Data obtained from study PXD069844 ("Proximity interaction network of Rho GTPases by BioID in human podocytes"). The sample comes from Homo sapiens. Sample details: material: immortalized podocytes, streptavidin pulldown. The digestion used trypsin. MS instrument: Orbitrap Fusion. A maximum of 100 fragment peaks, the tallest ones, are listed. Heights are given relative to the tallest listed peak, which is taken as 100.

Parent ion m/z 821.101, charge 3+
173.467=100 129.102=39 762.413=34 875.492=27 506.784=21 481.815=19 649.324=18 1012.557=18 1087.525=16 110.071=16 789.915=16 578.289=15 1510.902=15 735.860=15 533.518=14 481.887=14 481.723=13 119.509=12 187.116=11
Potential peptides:
1) KFAVSQMSALLDSAHLLASSTQR, probability 60%
Neutral mass: 2460.281 Da
Fragment annotation: 110.071 is imm(H); 506.784 is y(9)^2+; 578.289 is y(5); 649.324 is y(6); 762.413 is y(7); 875.492 is y(8); 1012.557 is y(9)